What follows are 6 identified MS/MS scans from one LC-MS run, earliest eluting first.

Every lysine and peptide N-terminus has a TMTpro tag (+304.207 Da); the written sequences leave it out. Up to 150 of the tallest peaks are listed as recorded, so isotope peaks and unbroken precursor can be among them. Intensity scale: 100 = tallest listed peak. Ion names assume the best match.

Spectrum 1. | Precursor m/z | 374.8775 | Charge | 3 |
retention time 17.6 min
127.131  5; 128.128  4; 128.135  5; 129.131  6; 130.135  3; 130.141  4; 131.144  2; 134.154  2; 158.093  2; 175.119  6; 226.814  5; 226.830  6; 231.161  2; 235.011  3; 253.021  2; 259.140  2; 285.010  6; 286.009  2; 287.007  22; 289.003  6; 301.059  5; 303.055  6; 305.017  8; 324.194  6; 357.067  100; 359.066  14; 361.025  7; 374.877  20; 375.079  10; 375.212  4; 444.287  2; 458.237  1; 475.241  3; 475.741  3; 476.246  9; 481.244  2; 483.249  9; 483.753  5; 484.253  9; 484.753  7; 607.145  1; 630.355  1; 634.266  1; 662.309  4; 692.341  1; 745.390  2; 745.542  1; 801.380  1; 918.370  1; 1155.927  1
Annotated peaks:
* 127.131 = tag reporter
* 128.128 = tag reporter
* 128.135 = tag reporter
* 129.131 = tag reporter
* 130.135 = tag reporter
* 130.141 = tag reporter
* 131.144 = tag reporter
* 134.154 = tag reporter
* 158.093 = y1-NH3
* 175.119 = y1
* 231.161 = b1 2+
* 259.140 = y2-NH3
* 324.194 = b3 2+
* 374.877 = precursor 3+
* 375.212 = precursor 3+ M+1
* 458.237 = y4-H2O
* 476.246 = y4
* 630.355 = b3-NH3
* 662.309 = y6
Plausible peptides:
1. RADEATR 85%
Theoretical neutral mass: 1121.6114 Da

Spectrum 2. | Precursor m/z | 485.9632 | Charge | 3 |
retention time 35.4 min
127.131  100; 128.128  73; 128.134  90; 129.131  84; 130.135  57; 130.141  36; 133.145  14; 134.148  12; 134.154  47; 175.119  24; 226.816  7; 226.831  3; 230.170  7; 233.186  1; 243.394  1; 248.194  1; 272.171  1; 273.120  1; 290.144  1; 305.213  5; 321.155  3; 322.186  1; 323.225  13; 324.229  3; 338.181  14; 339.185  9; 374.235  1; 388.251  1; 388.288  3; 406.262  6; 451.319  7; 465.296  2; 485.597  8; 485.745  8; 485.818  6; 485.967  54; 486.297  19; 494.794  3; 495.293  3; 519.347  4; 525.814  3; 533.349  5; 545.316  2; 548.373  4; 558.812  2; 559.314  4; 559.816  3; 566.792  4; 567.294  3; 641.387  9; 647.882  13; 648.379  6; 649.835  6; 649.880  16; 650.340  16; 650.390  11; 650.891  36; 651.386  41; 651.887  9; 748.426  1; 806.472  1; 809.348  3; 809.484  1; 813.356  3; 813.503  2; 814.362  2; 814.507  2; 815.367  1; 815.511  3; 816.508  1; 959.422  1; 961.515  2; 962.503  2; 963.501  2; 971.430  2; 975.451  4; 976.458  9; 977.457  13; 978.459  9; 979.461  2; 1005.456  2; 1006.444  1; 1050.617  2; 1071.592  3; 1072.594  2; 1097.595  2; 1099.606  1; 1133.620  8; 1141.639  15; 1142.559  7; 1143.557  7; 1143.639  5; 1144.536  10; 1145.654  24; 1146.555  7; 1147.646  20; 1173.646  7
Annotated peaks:
* 127.131 = tag reporter
* 128.128 = tag reporter
* 128.134 = tag reporter
* 129.131 = tag reporter
* 130.135 = tag reporter
* 130.141 = tag reporter
* 133.145 = tag reporter
* 134.148 = tag reporter
* 134.154 = tag reporter
* 175.119 = y1
* 273.120 = y2-NH3
* 290.144 = y2
* 305.213 = cleaved tag
* 406.262 = b1
* 485.967 = precursor 3+
* 486.297 = precursor 3+ M+1
* 519.347 = b2
* 525.814 = y6 2+
* 533.349 = b4 2+
* 641.387 = b6 2+
* 806.472 = y4-NH3
* 1050.617 = y6
Plausible peptides:
1. TLNKTDR 90%
Theoretical neutral mass: 1454.8702 Da

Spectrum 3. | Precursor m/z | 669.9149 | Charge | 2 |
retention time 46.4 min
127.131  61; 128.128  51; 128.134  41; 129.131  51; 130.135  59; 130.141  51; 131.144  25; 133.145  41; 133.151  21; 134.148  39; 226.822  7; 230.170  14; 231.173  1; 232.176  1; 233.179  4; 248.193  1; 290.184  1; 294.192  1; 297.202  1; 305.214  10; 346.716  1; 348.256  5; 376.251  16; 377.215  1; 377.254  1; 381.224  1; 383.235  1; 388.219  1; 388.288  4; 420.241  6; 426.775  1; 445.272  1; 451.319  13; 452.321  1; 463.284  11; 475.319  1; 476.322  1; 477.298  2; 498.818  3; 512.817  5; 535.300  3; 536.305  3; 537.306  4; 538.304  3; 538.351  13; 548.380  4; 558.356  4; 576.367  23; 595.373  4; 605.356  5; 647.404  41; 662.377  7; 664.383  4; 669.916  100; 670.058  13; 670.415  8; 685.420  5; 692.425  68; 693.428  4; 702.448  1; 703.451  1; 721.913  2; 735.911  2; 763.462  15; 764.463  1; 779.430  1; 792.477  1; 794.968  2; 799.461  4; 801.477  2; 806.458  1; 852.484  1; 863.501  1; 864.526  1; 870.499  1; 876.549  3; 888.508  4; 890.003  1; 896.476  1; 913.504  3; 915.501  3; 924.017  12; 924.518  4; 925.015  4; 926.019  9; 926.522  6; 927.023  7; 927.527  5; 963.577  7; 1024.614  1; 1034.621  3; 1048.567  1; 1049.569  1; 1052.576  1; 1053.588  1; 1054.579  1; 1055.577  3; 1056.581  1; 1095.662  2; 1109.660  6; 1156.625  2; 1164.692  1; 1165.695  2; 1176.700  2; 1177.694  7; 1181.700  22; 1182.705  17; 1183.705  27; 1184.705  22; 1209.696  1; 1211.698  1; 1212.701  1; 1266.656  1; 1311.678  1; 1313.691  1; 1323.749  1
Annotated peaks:
* 127.131 = tag reporter
* 128.128 = tag reporter
* 128.134 = tag reporter
* 129.131 = tag reporter
* 130.135 = tag reporter
* 130.141 = tag reporter
* 131.144 = tag reporter
* 133.145 = tag reporter
* 133.151 = tag reporter
* 134.148 = tag reporter
* 305.214 = cleaved tag
* 346.716 = y4 2+
* 348.256 = a1
* 376.251 = b1
* 377.254 = b1 M+1
* 445.272 = b2-H2O
* 451.319 = y1
* 452.321 = y1 M+1
* 463.284 = b2
* 538.351 = y2
* 558.356 = b3-H2O
* 576.367 = b3
* 595.373 = y3
* 647.404 = b4
* 669.916 = precursor 2+
* 670.415 = precursor 2+ M+1
* 692.425 = y4
* 693.428 = y4 M+1
* 763.462 = y5
* 764.463 = y5 M+1
* 801.477 = b6
* 870.499 = b7-H2O
* 876.549 = y6
* 888.508 = b7
* 963.577 = y7
Plausible peptides:
1. ASLAPGSK 99%
Theoretical neutral mass: 1337.8164 Da
Apparently also in the isolation window: DKTAANNFSK (3+, m/z 670.06): y3 685.420, y4 799.461, y5 913.504, y7 1055.577, b5 1095.662, y8 1156.625, b7 1323.749

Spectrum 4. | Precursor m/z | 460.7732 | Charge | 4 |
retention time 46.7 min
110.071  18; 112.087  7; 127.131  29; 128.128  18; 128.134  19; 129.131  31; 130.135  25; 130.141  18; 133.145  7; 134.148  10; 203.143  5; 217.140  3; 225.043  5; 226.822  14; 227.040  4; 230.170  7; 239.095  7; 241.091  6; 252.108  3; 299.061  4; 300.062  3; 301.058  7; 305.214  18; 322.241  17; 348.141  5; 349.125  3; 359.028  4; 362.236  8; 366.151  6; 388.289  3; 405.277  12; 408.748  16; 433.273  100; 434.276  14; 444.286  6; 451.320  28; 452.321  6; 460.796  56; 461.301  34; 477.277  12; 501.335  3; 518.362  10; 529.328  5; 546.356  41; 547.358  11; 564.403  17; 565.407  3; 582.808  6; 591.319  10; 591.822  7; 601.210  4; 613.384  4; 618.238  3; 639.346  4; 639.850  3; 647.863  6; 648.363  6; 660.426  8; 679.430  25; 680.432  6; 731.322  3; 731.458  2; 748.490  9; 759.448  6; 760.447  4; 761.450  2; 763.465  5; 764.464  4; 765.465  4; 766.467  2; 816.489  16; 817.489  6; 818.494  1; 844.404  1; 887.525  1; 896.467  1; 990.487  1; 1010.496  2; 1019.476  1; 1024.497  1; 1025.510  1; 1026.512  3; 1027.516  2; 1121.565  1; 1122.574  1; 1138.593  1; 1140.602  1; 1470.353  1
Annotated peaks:
* 110.071 = H immonium
* 127.131 = tag reporter
* 128.128 = tag reporter
* 128.134 = tag reporter
* 129.131 = tag reporter
* 130.135 = tag reporter
* 130.141 = tag reporter
* 133.145 = tag reporter
* 134.148 = tag reporter
* 252.108 = internal NH
* 305.214 = cleaved tag
* 366.151 = internal NNH
* 405.277 = a1
* 408.748 = y4 2+
* 433.273 = b1
* 434.276 = b1 M+1
* 451.320 = y1
* 452.321 = y1 M+1
* 477.277 = y5 2+
* 518.362 = a2
* 529.328 = b2-NH3
* 546.356 = b2
* 547.358 = b2 M+1
* 564.403 = y2
* 565.407 = y2 M+1
* 582.808 = y7-NH3 2+
* 591.319 = y7 2+
* 591.822 = y7 2+ M+1
* 639.346 = y8-NH3 2+
* 639.850 = y8-NH3 2+ M+1
* 647.863 = y8 2+
* 648.363 = y8 2+ M+1
* 679.430 = y3
* 680.432 = y3 M+1
* 816.489 = y4
* 817.489 = y4 M+1
* 818.494 = y4 M+2
* 887.525 = b5
Plausible peptides:
1. QLLNNHHDLK 99%
Theoretical neutral mass: 1839.0612 Da

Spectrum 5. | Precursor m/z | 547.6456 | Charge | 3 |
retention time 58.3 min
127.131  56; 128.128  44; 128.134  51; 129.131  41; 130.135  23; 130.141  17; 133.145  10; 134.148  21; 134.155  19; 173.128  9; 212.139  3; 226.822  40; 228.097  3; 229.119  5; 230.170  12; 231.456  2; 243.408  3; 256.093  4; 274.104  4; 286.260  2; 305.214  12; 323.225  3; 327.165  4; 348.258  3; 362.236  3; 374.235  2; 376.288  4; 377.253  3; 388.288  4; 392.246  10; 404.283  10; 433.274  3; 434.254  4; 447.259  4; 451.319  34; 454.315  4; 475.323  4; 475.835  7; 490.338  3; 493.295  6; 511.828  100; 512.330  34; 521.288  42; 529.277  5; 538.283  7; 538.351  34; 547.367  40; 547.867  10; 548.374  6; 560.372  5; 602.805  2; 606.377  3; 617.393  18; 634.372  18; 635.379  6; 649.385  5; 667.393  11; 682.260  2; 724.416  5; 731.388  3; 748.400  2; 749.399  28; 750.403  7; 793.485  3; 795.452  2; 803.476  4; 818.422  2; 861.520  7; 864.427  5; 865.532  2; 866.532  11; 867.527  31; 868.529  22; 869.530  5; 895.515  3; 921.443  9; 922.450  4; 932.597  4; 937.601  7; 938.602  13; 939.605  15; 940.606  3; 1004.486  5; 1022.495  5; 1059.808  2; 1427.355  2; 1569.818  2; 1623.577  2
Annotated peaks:
* 127.131 = tag reporter
* 128.128 = tag reporter
* 128.134 = tag reporter
* 129.131 = tag reporter
* 130.135 = tag reporter
* 130.141 = tag reporter
* 133.145 = tag reporter
* 134.148 = tag reporter
* 134.155 = tag reporter
* 256.093 = internal GES-H2O
* 274.104 = internal GES
* 305.214 = cleaved tag
* 376.288 = a1
* 404.283 = b1
* 451.319 = y1
* 538.351 = y2
* 560.372 = b3
* 617.393 = b4
* 649.385 = y3-H2O
* 667.393 = y3
* 724.416 = y4
* 803.476 = b5
Plausible peptides:
1. VVGGWNGESK 99%
Theoretical neutral mass: 1639.9179 Da

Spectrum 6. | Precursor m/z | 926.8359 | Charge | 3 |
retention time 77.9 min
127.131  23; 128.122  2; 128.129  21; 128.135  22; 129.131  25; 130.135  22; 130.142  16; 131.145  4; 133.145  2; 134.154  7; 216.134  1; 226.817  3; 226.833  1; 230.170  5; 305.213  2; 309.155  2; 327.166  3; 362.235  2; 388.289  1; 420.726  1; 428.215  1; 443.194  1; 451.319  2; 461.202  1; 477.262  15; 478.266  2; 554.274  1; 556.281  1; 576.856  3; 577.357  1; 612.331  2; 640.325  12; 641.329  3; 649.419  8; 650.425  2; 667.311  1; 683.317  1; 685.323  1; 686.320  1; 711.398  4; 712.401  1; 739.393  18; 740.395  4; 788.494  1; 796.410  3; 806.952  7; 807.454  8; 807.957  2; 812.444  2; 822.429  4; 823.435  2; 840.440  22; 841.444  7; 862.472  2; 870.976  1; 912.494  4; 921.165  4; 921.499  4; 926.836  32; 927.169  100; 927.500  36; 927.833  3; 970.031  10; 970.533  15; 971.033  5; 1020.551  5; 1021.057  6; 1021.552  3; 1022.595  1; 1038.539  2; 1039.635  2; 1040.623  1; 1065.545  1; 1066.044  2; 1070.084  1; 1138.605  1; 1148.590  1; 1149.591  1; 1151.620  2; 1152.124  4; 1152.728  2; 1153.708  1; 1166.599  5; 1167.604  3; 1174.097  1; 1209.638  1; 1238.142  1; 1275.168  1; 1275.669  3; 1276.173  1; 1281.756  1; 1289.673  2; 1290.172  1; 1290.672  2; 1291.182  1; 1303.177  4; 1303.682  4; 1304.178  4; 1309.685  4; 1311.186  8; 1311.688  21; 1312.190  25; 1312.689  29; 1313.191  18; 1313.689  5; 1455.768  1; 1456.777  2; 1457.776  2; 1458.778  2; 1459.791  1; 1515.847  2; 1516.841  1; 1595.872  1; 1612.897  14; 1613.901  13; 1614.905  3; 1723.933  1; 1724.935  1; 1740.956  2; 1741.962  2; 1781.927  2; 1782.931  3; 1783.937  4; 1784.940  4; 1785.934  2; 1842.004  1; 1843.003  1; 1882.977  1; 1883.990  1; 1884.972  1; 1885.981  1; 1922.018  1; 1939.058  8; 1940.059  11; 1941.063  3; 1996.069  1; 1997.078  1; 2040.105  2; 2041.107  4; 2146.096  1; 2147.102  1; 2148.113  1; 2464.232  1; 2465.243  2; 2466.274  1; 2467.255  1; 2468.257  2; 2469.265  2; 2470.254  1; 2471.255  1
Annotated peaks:
* 127.131 = tag reporter
* 128.122 = tag reporter
* 128.129 = tag reporter
* 128.135 = tag reporter
* 129.131 = tag reporter
* 130.135 = tag reporter
* 130.142 = tag reporter
* 131.145 = tag reporter
* 133.145 = tag reporter
* 134.154 = tag reporter
* 305.213 = cleaved tag
* 309.155 = internal PTQ-H2O
* 327.166 = internal PTQ
* 362.235 = b1
* 428.215 = internal TPTQ
* 451.319 = y1
* 461.202 = internal PFSE
* 477.262 = b2
* 478.266 = b2 M+1
* 576.856 = y7 2+
* 577.357 = y7 2+ M+1
* 612.331 = a3
* 640.325 = b3
* 641.329 = b3 M+1
* 649.419 = y3
* 650.425 = y3 M+1
* 711.398 = a4
* 712.401 = a4 M+1
* 739.393 = b4
* 740.395 = b4 M+1
* 788.494 = y4-NH3
* 806.952 = y11 2+
* 807.454 = y11 2+ M+1
* 807.957 = y11 2+ M+2
* 812.444 = a5
* 822.429 = b5-H2O
* 823.435 = b5-H2O M+1
* 840.440 = b5
* 841.444 = b5 M+1
* 862.472 = y12-NH3 2+
* 870.976 = y12 2+
* 912.494 = y13-H2O 2+
* 921.165 = precursor-NH3 3+
* 921.499 = precursor-NH3 3+ M+1
* 926.836 = precursor 3+
* 927.169 = precursor 3+ M+1
* 927.500 = precursor 3+ M+2
* 927.833 = precursor 3+ M+3
* 970.031 = y14 2+
* 970.533 = y14 2+ M+1
* 971.033 = y14 2+ M+2
* 1020.551 = y15 2+
* 1021.057 = y15 2+ M+1
* 1021.552 = y15 2+ M+2
* 1022.595 = y6-NH3
* 1038.539 = b7
* 1065.545 = b16 2+
* 1066.044 = b16 2+ M+1
* 1070.084 = y16 2+
* 1138.605 = a8
* 1148.590 = b8-H2O
* 1149.591 = b8-H2O M+1
* 1151.620 = y17 2+
* 1152.124 = y17 2+ M+1
* 1166.599 = b8
* 1167.604 = b8 M+1
* 1281.756 = y8
* 1515.847 = y10
* 1516.841 = y10 M+1
* 1595.872 = y11-NH3
* 1612.897 = y11
* 1613.901 = y11 M+1
* 1614.905 = y11 M+2
* 1723.933 = y12-NH3
* 1724.935 = y12-NH3 M+1
* 1740.956 = y12
* 1741.962 = y12 M+1
* 1842.004 = y13
* 1843.003 = y13 M+1
* 1922.018 = y14-NH3
* 1939.058 = y14
* 1940.059 = y14 M+1
* 1941.063 = y14 M+2
* 2040.105 = y15
* 2041.107 = y15 M+1
Plausible peptides:
1. GDYVTPTQPFSELSFRPTK 99%
Theoretical neutral mass: 2777.4885 Da

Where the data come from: Proteins were cut into peptides with trypsin. Measurements were performed with Orbitrap Fusion Lumos as the instrument.